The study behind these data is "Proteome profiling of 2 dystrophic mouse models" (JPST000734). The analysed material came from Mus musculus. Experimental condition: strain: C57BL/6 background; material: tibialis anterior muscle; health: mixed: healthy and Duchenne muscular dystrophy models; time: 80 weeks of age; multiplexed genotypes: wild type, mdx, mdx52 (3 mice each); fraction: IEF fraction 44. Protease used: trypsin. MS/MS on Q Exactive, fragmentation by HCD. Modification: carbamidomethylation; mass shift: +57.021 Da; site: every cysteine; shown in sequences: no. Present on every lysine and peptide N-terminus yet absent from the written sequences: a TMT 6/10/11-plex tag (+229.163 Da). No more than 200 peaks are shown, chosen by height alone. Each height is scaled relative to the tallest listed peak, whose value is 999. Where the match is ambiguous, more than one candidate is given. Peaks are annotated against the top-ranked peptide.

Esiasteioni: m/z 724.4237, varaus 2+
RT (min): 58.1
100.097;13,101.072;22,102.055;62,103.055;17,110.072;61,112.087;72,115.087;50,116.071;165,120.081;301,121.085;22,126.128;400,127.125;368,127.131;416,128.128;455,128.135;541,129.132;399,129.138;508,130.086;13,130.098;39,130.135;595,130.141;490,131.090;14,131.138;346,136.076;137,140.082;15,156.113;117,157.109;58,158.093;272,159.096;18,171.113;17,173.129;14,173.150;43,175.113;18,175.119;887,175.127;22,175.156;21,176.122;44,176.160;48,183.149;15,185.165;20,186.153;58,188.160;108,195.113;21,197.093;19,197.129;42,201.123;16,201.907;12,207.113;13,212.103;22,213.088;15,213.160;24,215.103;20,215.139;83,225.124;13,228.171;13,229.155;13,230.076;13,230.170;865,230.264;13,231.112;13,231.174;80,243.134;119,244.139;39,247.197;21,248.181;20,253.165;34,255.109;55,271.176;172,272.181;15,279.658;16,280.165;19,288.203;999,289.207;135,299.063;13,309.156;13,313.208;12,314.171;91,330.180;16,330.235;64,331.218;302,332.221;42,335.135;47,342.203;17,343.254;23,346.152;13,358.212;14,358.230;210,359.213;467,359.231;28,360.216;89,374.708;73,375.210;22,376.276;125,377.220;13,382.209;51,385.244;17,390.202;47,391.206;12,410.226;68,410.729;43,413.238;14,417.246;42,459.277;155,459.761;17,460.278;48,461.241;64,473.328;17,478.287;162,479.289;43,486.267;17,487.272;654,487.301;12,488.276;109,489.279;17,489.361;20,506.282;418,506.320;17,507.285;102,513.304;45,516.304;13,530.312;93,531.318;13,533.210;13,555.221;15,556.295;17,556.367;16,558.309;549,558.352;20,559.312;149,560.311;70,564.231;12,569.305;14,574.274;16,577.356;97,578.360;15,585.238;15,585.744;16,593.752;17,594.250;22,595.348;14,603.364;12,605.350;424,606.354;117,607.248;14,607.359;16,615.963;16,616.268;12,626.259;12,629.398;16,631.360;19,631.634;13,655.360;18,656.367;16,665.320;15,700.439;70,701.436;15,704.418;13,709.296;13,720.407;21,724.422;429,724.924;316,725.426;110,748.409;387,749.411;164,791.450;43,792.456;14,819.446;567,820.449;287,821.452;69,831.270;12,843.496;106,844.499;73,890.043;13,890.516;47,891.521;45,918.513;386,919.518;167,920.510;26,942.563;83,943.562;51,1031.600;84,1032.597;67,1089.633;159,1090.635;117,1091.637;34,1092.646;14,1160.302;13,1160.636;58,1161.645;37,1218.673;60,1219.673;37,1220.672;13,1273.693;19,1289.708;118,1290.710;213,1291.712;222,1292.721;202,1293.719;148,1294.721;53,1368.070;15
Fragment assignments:
- y1, 175.119
- y2, 288.203
- y3, 417.246
- y5, 629.398
- y6, 700.439
- y7, 843.496
- y8, 942.563
- y9, 1089.633
- b1, 359.213
- b2, 506.282
- b3, 605.350
- b4, 748.409
- b5, 819.446
- b6, 918.513
- b7, 1031.600
- b8, 1160.636
- y1-H2O, 157.109
- y1-NH3, 158.093
- y2-NH3, 271.176
- y4-NH3, 513.304
- a1, 331.218
- a2, 478.287
- a3, 577.356
- a5, 791.450
- a6, 890.516
- p++, 724.422
- int. AV, 171.113
- int. VL-CO, 185.165
- int. E[Methyl]A-H2O, 197.093
- int. VL, 213.160
- int. E[Methyl]A, 215.103
- int. VE[Methyl]-CO, 215.139
- int. VE[Methyl]-H2O, 225.124
- int. VE[Methyl], 243.134
- int. VE[Methyl]A, 314.171
- int. VLE, 342.203
- int. FVE[Methyl], 390.202
- int. VE[Methyl]AV, 413.238
- int. FVE[Methyl]A, 461.241
- immonium E, 102.055
- immonium R-NH3, 112.087
- immonium F, 120.081
- tag ion, 230.170
- reporter ion, 126.128
- reporter ion, 127.125
- reporter ion, 127.131
- reporter ion, 128.128
- reporter ion, 128.135
- reporter ion, 129.132
- reporter ion, 129.138
- reporter ion, 130.135
- reporter ion, 130.141
- reporter ion, 131.138
- immonium F 13C, 121.085
- y1-NH3 13C, 159.096
- y1 13C, 176.122
- tag ion 13C, 231.174
- int. VE[Methyl] 13C, 244.139
- y2-NH3 13C, 272.181
- y2 13C, 289.207
- a1 13C, 332.221
- b1 13C, 360.216
- int. FVE[Methyl] 13C, 391.206
- a2 13C, 479.289
- b2 13C, 507.285
- a3 13C, 578.360
- b3 13C, 606.354
- b3 13C2, 607.359
- y6 13C, 701.436
- p++ 13C, 724.924
- p++ 13C2, 725.426
- b4 13C, 749.411
- a5 13C, 792.456
- b5 13C, 820.449
- b5 13C2, 821.452
- y7 13C, 844.499
- a6 13C, 891.521
- b6 13C, 919.518
- y8 13C, 943.562
- b7 13C, 1032.597
- y9 13C, 1090.635
- y9 13C2, 1091.637
- y9 13C3, 1092.646
- b8 13C, 1161.645
Best hit: EFVE[Methyl]AVLELR
Assignment confidence: strong
Could also be: none
Elemental formula: C64[13C]4H111N14[15N]O19 | Intensity explained: 73% | Backbone bonds with an ion: 9 of 9 | From protein: Core histone macro-H2A.1 (Macroh2a1, Q9QZQ8) | Location: 237-246 | Observed mass: 1446.833 Da | Order not shown by the fragments: none